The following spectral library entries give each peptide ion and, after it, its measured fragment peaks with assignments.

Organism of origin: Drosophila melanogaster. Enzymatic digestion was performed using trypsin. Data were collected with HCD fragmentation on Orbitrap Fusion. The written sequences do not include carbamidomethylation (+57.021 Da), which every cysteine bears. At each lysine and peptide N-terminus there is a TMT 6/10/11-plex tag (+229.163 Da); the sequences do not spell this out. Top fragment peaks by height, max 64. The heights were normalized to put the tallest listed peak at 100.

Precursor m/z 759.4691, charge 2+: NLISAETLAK
120.081 5
124.087 24
159.092 5
173.149 6
176.159 11
188.159 8
193.097 6
227.957 11
230.170 100 cleaved tag
316.218 14 a1
344.212 80 b1
345.196 11
359.212 9
376.275 41 y1
393.234 6
429.302 45 a2
430.285 5 y2-17
442.247 9
447.312 35 y2
457.297 83 b2
470.758 13
473.300 5
484.241 5
542.386 9 a3
560.397 20 y3
570.381 50 b3
574.348 8
575.349 21
602.363 6
618.392 6
628.376 5
639.399 5 b4-18
645.384 10
646.388 27
657.414 31 b4
661.445 30 y4
704.421 5
728.451 17 b5
731.474 4
732.412 9
737.456 6
750.462 10 prec-18^2+
750.954 11 prec-17^2+
790.487 12 y5
791.427 6
829.495 7 a6
857.493 34 b6
861.523 20 y6
930.547 7 y7-18
940.529 11 b7-18
948.555 69 y7
958.540 30 b7
1027.593 4
1053.614 13 b8-18
1061.638 24 y8
1071.629 17 b8
1142.660 9 b9
1174.724 10 y9
1288.767 9
1342.783 5
1359.806 26
1360.803 28
1362.813 14
1363.814 15
Conf.: confident, 99%